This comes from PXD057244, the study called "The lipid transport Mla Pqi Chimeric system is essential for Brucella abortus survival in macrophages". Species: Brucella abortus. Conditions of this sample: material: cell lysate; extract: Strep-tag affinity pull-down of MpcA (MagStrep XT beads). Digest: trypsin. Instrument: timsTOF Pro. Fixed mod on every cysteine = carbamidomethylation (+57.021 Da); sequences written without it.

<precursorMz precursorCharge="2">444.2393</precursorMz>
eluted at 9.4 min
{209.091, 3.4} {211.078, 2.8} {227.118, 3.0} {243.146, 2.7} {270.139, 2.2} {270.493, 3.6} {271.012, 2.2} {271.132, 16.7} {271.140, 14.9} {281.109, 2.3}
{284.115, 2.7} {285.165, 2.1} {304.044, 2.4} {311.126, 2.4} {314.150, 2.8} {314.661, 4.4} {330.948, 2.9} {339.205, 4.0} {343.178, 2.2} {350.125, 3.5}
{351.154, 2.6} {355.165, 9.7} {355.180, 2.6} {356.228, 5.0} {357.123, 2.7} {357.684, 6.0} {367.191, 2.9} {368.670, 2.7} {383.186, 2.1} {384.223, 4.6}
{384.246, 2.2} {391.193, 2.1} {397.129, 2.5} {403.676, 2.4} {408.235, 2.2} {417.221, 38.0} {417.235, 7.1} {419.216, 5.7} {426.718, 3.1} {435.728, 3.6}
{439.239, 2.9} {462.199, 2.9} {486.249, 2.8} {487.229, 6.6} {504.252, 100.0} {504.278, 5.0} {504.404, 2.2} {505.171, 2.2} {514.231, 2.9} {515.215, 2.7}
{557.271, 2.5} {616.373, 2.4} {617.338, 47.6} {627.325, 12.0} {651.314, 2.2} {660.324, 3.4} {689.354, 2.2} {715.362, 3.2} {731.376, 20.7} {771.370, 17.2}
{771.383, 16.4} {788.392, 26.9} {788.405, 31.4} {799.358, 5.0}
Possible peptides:
1) VGNLSGGQR, 99%
Chemical formula: C35H62N14O13; Calculated monoisotopic mass: 886.4621 Da; Error: +2.2 ppm; Intensity explained: 60%; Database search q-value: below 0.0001; Protein: Energy-dependent translational throttle protein EttA (ettA, Q57C54); Location: 436-444; Residues whose order the peaks leave open: G6-R9
What each peak is: a(3)+ = 243.15, b(3)+ = 271.14, y(2)-H2O+ = 285.17, y(3)-NH3+ = 343.18, a(4)+ = 356.23, y(7)-NH3++ = 357.68, b(4)-NH3+ = 367.19, b(4)+ = 384.22, y(4)+ = 417.22, precursor-NH3++ = 435.73, y(5)-H2O+ = 486.25, y(5)-NH3+ = 487.23, y(5)+ = 504.25, y(6)+ = 617.34, y(7)+ = 731.38, y(8)-NH3+ = 771.37, y(8)+ = 788.41